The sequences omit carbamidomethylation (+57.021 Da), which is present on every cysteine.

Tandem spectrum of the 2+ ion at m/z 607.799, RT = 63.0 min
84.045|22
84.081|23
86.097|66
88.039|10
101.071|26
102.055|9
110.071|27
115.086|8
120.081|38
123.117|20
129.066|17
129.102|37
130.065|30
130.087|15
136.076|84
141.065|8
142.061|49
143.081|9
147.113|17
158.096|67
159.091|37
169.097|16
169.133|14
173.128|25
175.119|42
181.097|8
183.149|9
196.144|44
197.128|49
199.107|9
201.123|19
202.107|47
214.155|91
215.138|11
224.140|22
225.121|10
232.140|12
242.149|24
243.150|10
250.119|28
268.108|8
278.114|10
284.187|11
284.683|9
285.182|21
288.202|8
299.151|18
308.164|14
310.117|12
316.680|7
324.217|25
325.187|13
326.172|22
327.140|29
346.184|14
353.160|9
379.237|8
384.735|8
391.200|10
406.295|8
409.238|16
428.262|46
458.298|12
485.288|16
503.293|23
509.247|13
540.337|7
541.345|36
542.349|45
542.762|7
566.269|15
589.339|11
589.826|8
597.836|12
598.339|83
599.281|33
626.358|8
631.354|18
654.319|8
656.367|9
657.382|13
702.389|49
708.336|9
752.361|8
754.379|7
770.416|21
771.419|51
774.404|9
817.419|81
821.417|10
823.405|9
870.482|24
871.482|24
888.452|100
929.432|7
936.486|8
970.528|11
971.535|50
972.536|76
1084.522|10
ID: (+26.02)-NWADAQSQLR 80%
Observed mass: 1213.583 Da
Annotated peaks: 84.05 = imm Q-NH3; 86.10 = imm L/I; 88.04 = imm D; 101.07 = imm Q; 141.07 = b(1); 159.09 = imm W; 175.12 = y(1); 288.20 = y(2); 299.15 = a(2); 310.12 = b(2)-NH3; 327.14 = b(2); 485.29 = y(4)-H2O; 503.29 = y(4); 599.28 = parent-NH3++; 631.35 = y(5); 702.39 = y(6); 817.42 = y(7); 888.45 = y(8)

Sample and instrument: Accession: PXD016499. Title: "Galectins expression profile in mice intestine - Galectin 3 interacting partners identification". Sampled organism(s): Mus musculus. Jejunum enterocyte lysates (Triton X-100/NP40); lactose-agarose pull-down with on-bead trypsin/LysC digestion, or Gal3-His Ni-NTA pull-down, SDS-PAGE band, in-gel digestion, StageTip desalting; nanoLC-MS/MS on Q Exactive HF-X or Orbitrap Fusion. Digestion: trypsin. Fragmentation method: HCD.